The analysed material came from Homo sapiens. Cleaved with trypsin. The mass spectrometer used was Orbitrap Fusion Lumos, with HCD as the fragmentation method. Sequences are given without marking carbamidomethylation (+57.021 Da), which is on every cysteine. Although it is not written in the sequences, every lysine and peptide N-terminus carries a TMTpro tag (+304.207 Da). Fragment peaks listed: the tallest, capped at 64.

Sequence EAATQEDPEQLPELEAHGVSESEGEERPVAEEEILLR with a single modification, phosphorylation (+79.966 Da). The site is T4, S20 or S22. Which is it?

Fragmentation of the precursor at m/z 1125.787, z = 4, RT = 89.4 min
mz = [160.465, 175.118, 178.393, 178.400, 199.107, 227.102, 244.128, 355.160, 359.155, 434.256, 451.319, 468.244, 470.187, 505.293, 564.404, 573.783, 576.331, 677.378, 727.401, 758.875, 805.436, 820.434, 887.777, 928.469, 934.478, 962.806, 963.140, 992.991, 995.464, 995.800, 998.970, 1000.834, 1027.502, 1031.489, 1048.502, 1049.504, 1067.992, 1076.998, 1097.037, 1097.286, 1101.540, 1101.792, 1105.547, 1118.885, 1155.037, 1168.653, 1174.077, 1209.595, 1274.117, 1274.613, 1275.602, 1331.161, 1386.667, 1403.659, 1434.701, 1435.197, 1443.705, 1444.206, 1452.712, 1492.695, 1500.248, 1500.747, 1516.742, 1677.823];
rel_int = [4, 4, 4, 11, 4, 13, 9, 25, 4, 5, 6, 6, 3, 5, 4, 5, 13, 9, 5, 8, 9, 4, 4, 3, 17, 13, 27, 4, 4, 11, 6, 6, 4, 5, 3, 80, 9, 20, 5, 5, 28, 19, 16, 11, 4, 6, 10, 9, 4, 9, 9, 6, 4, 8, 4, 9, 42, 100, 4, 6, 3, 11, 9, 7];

Site = S20; peptide = EAATQEDPEQLPELEAHGVS(+79.97)ESEGEERPVAEEEILLR. What is seen for y16^2+ at 928.469 and y17^2+ at 992.991 fits S20 and does not fit S22. b6 at 934.478, b7 at 1049.504 and b11 at 1516.742: consistent with S20, not with T4.

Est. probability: 0.95
Fragment assignments: 175.12 [y1], 199.11 [internal PE-CO], 227.10 [internal PE], 244.13 [internal AAT], 355.16 [internal PEQ], 359.16 [internal TQE], 434.26 [b1], 468.24 [internal PEQL], 470.19 [internal QEDP], 505.29 [b2], 576.33 [b3], 677.38 [b4], 727.40 [y12^2+], 805.44 [b5], 820.43 [y14^2+], 928.47 [y16^2+], 934.48 [b6], 992.99 [y17^2+], 995.46 [y26^3+], 995.80 [y26^3+ isotope], 1027.50 [y18-H3PO4^2+], 1031.49 [b7-H2O], 1049.50 [b7], 1097.04 [b17^2+], 1105.55 [y20-H3PO4^2+], 1168.65 [y10], 1174.08 [y21-H3PO4^2+], 1209.60 [b20-H3PO4^2+], 1274.12 [b21-H3PO4^2+], 1274.61 [b21-H3PO4^2+ isotope], 1275.60 [b9], 1403.66 [b10], 1443.71 [y26-H3PO4^2+], 1444.21 [y26-H3PO4^2+ isotope], 1492.70 [y26^2+], 1500.25 [y27-H3PO4^2+], 1500.75 [y27-H3PO4^2+ isotope], 1516.74 [b11]